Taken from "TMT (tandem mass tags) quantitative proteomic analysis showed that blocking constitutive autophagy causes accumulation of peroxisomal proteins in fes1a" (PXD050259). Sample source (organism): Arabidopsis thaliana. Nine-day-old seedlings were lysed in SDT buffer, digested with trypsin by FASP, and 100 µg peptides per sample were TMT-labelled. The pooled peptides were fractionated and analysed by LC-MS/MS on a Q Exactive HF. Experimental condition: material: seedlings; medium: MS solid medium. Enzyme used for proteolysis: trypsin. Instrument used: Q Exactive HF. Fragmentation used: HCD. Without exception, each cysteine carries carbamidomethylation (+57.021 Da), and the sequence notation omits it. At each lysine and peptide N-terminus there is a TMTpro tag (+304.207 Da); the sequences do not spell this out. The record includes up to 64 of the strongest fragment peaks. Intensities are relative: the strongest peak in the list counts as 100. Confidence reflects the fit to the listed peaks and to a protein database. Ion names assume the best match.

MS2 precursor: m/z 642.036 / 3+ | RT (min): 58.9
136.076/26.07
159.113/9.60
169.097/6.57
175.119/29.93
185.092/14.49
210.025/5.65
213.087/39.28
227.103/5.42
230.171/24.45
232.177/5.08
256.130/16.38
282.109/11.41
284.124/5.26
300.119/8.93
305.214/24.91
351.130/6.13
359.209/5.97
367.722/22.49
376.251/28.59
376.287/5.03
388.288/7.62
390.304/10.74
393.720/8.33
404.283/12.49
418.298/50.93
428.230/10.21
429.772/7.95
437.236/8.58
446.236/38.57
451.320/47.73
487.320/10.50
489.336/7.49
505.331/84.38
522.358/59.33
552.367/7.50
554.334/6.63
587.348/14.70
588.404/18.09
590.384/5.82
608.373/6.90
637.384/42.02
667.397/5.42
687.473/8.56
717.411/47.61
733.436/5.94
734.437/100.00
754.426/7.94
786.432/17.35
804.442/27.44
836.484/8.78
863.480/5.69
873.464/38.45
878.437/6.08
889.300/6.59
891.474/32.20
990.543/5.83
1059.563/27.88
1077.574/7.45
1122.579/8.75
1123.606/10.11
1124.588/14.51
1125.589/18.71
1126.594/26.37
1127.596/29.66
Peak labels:
451.32,y1 +K
522.36,y2 +A
637.38,y3 +D
734.44,y4 +P
367.72,y4 2+
418.30,b1 +I
505.33,b2 +S
717.41,b4 +PD
804.44,b5 +S
891.47,b6 +S
990.54,b7 +V
1077.57,b8 +S
359.21,y4-NH3 2+
487.32,b2-H2O
786.43,b5-H2O
873.46,b6-H2O
1059.56,b8-H2O
390.30,a1
863.48,a6
185.09,internal SP
213.09,internal PD
282.11,internal SPD-H2O
284.12,internal PDA
300.12,internal SPD
305.21,whole tag
Candidate peptides:
* ISPDSSVSLPDAK (prob. 99%)
Modifications: only the fixed ones
Bond coverage: 11 of 12
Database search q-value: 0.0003